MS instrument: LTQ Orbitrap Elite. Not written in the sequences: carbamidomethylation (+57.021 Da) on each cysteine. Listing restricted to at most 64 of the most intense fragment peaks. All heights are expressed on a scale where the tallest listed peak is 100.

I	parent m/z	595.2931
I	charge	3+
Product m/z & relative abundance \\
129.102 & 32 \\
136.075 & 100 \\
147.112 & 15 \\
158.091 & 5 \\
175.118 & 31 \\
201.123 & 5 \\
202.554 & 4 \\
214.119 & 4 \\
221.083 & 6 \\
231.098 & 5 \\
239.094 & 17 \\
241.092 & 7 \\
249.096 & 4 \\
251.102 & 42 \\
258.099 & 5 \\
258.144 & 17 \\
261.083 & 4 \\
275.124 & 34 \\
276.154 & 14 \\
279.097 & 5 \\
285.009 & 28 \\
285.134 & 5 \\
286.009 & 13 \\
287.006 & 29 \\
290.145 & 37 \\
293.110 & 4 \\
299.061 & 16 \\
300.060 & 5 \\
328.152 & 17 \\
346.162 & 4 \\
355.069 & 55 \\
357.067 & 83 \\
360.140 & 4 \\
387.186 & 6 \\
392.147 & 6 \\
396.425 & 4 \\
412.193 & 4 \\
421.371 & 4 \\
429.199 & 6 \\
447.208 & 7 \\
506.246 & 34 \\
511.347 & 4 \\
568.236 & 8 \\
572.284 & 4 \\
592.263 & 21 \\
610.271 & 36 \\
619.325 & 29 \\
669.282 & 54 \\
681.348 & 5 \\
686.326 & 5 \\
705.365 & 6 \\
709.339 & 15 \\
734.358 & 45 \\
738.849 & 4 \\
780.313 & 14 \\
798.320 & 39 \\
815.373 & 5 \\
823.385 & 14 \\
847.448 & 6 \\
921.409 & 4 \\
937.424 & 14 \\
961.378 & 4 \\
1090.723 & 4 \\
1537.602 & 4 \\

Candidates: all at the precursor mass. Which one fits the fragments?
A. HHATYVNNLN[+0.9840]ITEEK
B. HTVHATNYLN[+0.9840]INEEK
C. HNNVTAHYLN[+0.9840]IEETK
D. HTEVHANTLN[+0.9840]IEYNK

Answer A: HHATYVNNLN[+0.9840]ITEEK.

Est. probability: 99%
Identified fragments: y1 147.112, y2 276.154, y4 506.246, y5 619.325, y6 734.358, y7 847.448, b2 275.124, b3 346.162, b4 447.208, b5 610.271, b6 709.339, b7 823.385, b7++ 412.193, b8 937.424, y1-H2O 129.102, y2-H2O 258.144, y3-H2O 387.186, b3-H2O 328.152, b4-H2O 429.199, b5-H2O 592.263, a6 681.348, int. VN 214.119, int. TE 231.098, int. TEE 360.140, imm(Y) 136.075